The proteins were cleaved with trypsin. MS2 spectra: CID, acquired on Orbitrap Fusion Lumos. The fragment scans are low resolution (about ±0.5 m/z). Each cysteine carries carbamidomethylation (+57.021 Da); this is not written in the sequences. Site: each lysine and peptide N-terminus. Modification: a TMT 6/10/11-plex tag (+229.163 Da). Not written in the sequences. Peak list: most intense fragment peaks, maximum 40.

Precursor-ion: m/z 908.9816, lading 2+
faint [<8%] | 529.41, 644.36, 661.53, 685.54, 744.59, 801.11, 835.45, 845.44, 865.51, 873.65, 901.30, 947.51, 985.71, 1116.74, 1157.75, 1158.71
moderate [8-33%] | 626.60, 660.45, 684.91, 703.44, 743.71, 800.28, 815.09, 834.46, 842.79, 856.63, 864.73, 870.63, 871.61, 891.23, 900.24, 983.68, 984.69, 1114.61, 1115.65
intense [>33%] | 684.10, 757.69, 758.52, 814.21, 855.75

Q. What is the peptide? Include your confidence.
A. ELGMPIIMHDFLTA
Conf.: high, 99%

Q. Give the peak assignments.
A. 814.21 (b12 2+); 757.69 (b11 2+ or b5); 684.10 (b10 2+); 983.68 (b7); 864.73 (b13 2+); 900.24 (prec-H2O 2+); 1114.61 (b8); 660.45 (b4); 870.63 (b6); 1115.65 (b8 iso1); 984.69 (b7 iso1); 834.46 (y7); 626.60 (b9 2+); 703.44 (y6); 871.61 (b6 iso1); 1157.75 (y10); 835.45 (y7 iso1); 661.53 (b4 iso1); 529.41 (b3); 685.54 (y6-H2O); 947.51 (y8); 1158.71 (y10 iso1)

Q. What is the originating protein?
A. Ribulose bisphosphate carboxylase large chain (cbbL, Q31NB3), residues 256 to 269.